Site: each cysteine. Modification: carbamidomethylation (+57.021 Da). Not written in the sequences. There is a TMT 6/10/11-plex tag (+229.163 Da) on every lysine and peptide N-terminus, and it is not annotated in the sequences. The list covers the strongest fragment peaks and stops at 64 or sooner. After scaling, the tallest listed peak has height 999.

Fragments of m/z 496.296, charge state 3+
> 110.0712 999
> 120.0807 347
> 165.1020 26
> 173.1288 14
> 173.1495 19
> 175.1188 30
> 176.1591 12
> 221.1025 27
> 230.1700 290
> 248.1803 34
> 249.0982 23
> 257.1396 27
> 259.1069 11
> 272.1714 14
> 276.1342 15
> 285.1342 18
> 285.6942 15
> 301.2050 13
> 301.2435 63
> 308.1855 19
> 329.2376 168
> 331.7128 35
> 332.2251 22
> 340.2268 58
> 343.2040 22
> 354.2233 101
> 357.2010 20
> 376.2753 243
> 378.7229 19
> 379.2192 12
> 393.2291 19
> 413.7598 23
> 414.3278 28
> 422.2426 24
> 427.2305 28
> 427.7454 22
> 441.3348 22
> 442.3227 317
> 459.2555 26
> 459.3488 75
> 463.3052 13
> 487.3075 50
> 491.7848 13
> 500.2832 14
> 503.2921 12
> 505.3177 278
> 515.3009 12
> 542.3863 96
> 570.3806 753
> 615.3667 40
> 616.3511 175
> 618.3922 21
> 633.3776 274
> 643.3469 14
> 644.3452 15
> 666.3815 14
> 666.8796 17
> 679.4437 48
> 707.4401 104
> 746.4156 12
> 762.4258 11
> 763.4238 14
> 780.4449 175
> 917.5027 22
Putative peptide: VIQHFQEK
Assignment confidence: 0.99
Monoisotopic mass: 1485.8709 Da; Share of listed intensity explained: 86%; Measured neutral mass: 1485.866 Da; Residues the ladder does not order: none
Identified fragments: 110.07: imm. H; 120.08: imm. F; 230.17: tag ion; 257.14: internal-HF-CO; 276.13: internal-FQ; 285.13: internal-HF; 301.24: a1; 308.19: y3-H2O^2; 329.24: b1; 354.22: b4^2; 376.28: y1; 414.33: a2; 442.32: b2; 459.26: y5^2; 487.31: y2-H2O; 491.78: b6^2; 505.32: y2; 542.39: a3; 570.38: b3; 615.37: y3-H2O; 616.35: y3-NH3; 633.38: y3; 679.44: a4; 707.44: b4; 763.42: y4-NH3; 780.44: y4; 917.50: y5

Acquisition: The sample under study is from Homo sapiens. The sample: material: vitreous humor. The proteins were cleaved with trypsin. Setup: Orbitrap Exploris 480, HCD.